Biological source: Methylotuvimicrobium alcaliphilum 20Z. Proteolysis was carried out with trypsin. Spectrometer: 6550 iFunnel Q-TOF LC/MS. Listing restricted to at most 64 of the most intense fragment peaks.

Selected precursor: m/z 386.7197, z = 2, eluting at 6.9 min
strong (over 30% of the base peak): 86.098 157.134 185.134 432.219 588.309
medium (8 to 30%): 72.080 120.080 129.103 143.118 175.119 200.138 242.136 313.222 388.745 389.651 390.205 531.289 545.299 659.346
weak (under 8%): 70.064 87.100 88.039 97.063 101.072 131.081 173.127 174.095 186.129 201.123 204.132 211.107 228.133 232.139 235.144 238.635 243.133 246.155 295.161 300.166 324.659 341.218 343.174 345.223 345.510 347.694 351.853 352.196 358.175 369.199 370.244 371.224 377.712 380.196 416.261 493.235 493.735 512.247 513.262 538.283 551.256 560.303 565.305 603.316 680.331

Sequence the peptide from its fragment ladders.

The precursor ion at m/z 386.7197 carries charge 2+, so its neutral mass is 771.425 Da.

Stepping through the y ions from the C-terminus, beginning from water plus a proton (19.018):
y1 175.119: +156.101 = R
y2 246.155: +71.036 = A
y(n) 432.219: +186.064 = possibly W, or A + D, or E + G (order not shown)
y(n) 531.289: +99.070 = V
y(n) 588.309: +57.020 = G
y(n) 659.346: +71.037 = A
Last y ion to MH+: 113.09 = L/I

That gives LAGV[186.064 Da]AR; these steps do not settle the rest. L is written for L/I.

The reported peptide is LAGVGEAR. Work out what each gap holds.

The gap of 186.064 is GE, calculated 186.064.
Whole peptide: calculated 771.424 Da, measured 771.425.

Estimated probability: 99%
Ion assignments: 86.098 = immonium L/I | 588.309 = y6 | 157.134 = a2 | 432.219 = y4 | 659.346 = y7 | 72.080 = immonium V | 175.119 = y1 | 313.222 = a4 | 531.289 = y5 | 377.712 = p-H2O++ | 87.100 = immonium L/I isotope | 228.133 = int AGV | 358.175 = y3-NH3 | 341.218 = b4 | 246.155 = y2